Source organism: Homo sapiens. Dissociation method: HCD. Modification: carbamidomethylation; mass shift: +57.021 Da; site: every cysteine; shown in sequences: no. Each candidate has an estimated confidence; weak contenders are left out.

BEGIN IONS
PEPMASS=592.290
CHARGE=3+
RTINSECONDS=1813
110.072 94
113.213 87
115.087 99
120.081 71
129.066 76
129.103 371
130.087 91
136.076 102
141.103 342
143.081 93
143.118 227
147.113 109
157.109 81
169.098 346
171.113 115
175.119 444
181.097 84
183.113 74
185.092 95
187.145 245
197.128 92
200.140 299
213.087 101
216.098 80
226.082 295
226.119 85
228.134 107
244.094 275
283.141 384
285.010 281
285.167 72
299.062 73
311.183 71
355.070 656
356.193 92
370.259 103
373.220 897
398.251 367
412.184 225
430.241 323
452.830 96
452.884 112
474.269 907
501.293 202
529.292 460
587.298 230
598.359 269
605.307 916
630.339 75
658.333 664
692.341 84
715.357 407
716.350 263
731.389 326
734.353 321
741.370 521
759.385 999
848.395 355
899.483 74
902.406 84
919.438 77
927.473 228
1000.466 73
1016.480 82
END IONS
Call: RQLMETPANEMTPTR
Chance of being right: 99%
Molecular formula: C72H123N23O25S2
Order not fixed by the main ion series: R1-Q2, P13-T14
Fragment ions:
y1: 175.119
y3: 373.220
y4: 474.269
y5: 605.307
y6: 734.353
y7: 848.395
y8: 919.438
y9: 1016.480
b2: 285.167
b3: 398.251
b4: 529.292
b5: 658.333
b6: 759.385
b8: 927.473
y1-H2O: 157.109
y3-NH3: 356.193
y5-H2O: 587.298
y8-NH3: 902.406
b6-H2O: 741.370
a3: 370.259
a4: 501.293
a5: 630.339
a6: 731.389
a8: 899.483
int(PA-CO): 141.103
int(PA): 169.098
int(NE-CO): 216.098
int(NE-H2O): 226.082
int(NE): 244.094
int(PAN): 283.141
int(PANE): 412.184